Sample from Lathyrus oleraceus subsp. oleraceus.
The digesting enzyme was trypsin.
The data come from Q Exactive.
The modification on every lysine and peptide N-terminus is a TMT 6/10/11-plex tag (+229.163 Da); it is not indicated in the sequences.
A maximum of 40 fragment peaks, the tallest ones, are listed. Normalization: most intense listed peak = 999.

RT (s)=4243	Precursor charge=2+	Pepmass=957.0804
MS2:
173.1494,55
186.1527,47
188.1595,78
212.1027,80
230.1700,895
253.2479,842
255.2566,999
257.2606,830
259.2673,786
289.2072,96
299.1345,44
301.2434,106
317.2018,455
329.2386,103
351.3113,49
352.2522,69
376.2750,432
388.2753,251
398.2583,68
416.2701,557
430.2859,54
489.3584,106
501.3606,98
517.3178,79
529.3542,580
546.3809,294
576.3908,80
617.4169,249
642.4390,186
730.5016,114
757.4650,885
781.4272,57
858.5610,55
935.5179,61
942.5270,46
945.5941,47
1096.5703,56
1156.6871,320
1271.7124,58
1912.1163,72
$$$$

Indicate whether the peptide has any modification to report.
No modifications to list.

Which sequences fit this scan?
#1 SVLLDPNSGALAGLK - almost certain

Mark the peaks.
212.10: int PN
230.17: intact tag
289.21: a1
299.13: int PNS
317.20: b1
376.28: y1
388.28: a2
398.26: b2-H2O
416.27: b2
489.36: y2
501.36: a3
529.35: b3
546.38: y3
617.42: y4
642.44: b4
730.50: y5
757.47: b5
858.56: y7
945.59: y8
1156.69: y10
1271.71: y11

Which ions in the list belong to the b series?
b1, b2, b3, b4 and b5.

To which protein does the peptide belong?
3-hydroxyisobutyrate dehydrogenase-like 1, mitochondrial (KIW84_070474, A0A9D4VGU5, Pisum sativum), residues 110 to 124.

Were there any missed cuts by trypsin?
Zero.